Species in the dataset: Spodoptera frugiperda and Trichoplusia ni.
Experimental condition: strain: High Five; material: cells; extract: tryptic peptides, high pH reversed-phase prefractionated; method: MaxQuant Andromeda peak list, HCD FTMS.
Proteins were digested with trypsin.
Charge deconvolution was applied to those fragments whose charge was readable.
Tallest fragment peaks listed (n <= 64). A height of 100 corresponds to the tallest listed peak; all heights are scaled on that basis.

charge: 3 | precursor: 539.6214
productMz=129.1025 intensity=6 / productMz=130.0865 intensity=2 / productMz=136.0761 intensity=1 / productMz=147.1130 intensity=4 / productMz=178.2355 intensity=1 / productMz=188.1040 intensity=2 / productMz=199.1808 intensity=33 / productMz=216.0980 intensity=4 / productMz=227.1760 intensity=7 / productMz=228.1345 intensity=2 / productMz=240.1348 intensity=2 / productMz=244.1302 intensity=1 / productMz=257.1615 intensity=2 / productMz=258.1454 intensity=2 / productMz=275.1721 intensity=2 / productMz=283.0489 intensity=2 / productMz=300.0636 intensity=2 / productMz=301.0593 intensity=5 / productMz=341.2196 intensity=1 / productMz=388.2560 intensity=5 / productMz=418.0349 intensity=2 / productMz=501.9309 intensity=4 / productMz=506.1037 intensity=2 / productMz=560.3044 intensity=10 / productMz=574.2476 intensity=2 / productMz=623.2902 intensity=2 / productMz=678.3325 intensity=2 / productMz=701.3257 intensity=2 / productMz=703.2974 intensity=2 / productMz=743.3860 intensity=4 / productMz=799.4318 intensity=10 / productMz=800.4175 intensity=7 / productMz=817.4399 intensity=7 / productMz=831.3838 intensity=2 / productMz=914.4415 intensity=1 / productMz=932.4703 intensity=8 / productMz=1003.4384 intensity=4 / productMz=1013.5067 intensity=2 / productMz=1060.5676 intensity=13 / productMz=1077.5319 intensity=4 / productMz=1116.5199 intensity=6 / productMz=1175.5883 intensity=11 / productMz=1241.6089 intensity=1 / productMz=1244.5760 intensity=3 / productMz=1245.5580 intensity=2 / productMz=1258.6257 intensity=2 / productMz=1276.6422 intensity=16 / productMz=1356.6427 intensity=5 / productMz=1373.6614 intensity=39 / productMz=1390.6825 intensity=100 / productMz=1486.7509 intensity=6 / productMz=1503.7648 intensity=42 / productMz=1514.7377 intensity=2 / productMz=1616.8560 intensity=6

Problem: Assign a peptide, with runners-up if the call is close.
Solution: IINTDKDEKGDLQK
Certainty: 99%
Other candidates: none close

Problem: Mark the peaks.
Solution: y_1 +K at 147.11, y_2 +Q at 275.17, y_3 +L at 388.26, y_5 +GD at 560.30, y_7 +EK at 817.44, y_8 +D at 932.47, y_9 +K at 1060.57, y_10 +D at 1175.59, y_11 +T at 1276.64, y_12 +N at 1390.68, y_13 +I at 1503.76, y_13 3+ at 501.93, b_2 +II at 227.18, b_3 +N at 341.22, b_7 at 800.42, y_1-H2O at 129.10, y_1-NH3 at 130.09, y_2-H2O at 257.16, y_2-NH3 at 258.15, y_7-H2O at 799.43, y_11-H2O at 1258.63, y_12-NH3 at 1373.66, y_13-NH3 at 1486.75, y_13-H2O 2+ at 743.39, a_2 at 199.18, precursor at 1616.86, internal-NT-CO at 188.10, internal-NT at 216.10, internal-IN at 228.13, internal-DK at 244.13